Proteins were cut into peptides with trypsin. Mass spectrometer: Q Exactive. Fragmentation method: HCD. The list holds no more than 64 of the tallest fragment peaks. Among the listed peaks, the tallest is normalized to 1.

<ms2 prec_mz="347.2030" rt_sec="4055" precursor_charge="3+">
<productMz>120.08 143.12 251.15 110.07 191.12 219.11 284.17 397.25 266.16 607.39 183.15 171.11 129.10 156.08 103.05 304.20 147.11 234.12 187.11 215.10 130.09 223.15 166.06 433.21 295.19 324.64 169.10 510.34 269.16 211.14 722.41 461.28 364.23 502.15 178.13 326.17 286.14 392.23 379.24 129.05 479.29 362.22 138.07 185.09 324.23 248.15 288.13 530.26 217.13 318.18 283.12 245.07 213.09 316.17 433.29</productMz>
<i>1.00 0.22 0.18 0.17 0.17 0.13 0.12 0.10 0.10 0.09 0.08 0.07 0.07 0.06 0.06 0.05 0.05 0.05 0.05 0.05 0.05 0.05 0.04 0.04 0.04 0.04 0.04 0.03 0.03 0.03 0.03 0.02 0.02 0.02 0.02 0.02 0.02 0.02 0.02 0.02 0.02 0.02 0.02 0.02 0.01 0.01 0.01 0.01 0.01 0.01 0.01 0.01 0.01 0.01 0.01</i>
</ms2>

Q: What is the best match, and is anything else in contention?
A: FAVDPILHK
Certainty: very high, 99%

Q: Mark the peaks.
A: y_1 147.11; y_2 284.17; y_3 397.25; y_4 510.34; y_5 607.39; y_5++ 304.20; y_6 722.41; b_2 219.11; b_3 318.18; b_4 433.21; b_5 530.26; y_1-H2O 129.10; y_1-NH3 130.09; y_2-H2O 266.16; y_3-H2O 379.24; a_2 191.12; internal AV-CO 143.12; internal AV 171.11; internal PI-CO 183.15; internal DP-CO 185.09; internal VD-CO 187.11; internal PI 211.14; internal DP 213.09; internal VD 215.10; internal LH-CO 223.15; internal LH 251.15; internal AVD 286.14; internal PIL 324.23; internal DPI 326.17; internal ILH 364.23; internal PILH 461.28; imm. H 110.07; imm. F 120.08

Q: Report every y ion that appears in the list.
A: y1, y2, y3, y4, y5 and y6.